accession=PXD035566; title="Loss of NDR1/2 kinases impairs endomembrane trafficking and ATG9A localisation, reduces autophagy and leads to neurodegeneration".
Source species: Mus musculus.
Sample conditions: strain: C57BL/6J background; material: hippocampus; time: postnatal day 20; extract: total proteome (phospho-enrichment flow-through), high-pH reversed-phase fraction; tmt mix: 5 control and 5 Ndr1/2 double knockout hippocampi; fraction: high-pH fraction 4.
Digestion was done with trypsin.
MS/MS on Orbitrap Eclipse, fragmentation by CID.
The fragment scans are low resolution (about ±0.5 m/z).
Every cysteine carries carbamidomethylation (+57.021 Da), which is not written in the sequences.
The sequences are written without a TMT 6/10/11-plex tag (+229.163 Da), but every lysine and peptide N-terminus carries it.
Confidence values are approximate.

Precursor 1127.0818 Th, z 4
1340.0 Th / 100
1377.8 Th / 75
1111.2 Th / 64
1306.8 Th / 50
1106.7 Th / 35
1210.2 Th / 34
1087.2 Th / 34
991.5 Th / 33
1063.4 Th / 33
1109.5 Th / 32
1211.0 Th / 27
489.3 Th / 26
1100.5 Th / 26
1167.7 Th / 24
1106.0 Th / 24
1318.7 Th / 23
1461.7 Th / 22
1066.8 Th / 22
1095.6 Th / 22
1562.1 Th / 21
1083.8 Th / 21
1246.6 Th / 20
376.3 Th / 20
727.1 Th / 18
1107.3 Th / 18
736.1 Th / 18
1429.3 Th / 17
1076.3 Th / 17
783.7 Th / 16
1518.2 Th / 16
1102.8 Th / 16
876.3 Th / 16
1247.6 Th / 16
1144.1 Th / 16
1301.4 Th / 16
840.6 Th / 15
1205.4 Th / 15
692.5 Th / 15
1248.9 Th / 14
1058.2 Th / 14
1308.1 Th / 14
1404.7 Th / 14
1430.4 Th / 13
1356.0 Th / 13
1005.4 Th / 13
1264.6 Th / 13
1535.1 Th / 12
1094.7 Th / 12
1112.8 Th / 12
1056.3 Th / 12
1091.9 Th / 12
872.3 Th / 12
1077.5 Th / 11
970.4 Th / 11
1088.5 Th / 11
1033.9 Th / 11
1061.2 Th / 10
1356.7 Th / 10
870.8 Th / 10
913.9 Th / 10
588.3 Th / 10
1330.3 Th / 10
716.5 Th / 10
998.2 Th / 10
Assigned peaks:
mz,ion
376.3,y1
489.3,y2
588.3,y3
716.5,y4
876.3,y5
1005.4,y6
1205.4,y8
1404.7,y10
1340.0,y21++
1461.7,y23++
1518.2,y24++
1087.2,y26+++
840.6,b6
1246.6,b9
692.5,b10++
736.1,b11++
913.9,b14++
991.5,b24+++
1306.8,b32+++
1106.7,y17-H2O++
1247.6,b9 isotope
What it could be:
#1 LAILAEQYDHSINEM(ox)LSTQALRLDEAQEAECQVLK at M+1 (confidence 75%)
#2 LAILAEQYDHSINEM(ox)LSTQ(deam)ALRLDEAQEAECQVLK (confidence 5%)
Either deamidation, or the instrument picked a heavier isotope.
From protein: Serine/threonine-protein kinase TAO1 (Taok1, Q5F2E8)
Organism: Mus musculus
Neutral mass: 4504.298 Da (M+1 peak)